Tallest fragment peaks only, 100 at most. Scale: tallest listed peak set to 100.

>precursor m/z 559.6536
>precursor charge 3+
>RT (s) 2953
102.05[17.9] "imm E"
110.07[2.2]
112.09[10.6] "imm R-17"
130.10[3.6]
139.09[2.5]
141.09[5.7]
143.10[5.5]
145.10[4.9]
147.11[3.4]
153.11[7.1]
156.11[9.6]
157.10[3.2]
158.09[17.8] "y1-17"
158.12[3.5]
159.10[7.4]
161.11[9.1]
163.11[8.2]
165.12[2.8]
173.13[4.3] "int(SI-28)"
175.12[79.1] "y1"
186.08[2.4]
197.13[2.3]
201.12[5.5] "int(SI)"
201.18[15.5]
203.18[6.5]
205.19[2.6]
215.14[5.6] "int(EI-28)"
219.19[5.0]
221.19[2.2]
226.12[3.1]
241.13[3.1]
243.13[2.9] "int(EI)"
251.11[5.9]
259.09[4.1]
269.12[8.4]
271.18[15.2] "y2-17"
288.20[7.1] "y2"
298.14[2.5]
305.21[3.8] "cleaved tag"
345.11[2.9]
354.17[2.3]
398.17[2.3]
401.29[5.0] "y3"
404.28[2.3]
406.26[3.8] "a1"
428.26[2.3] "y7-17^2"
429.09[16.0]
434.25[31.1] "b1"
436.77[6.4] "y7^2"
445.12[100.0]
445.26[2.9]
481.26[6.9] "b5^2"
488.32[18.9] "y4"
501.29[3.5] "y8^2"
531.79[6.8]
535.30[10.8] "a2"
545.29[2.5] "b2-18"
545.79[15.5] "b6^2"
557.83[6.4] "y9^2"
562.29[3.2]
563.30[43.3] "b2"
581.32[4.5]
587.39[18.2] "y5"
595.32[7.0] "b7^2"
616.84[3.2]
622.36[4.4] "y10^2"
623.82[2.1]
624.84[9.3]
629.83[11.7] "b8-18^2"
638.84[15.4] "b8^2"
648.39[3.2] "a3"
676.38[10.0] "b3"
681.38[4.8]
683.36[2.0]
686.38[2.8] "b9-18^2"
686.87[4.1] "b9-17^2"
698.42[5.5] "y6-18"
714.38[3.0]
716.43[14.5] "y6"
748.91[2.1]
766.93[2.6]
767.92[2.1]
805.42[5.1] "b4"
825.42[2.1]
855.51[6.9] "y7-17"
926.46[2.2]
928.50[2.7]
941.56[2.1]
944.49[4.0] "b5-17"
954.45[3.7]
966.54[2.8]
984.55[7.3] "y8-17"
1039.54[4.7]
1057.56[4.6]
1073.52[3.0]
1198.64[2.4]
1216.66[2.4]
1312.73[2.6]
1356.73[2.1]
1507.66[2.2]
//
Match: (itraq8)-EEIEREVSILR
Conf.: secure
Competing matches: none
Modifications: an iTRAQ 8-plex tag on the N-terminus; Molecular formula: C65[13C]7H125N20[15N]O24; Explained intensity: 56%; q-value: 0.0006; Order not shown by the fragments: none

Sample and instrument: Organism of origin: Rattus rattus. Experimental condition: material: INS-1E insulinoma cells; strain: INS-1E. The sample was digested using trypsin. Mass spectrometer: LTQ Orbitrap Velos. Fragmentation method: HCD.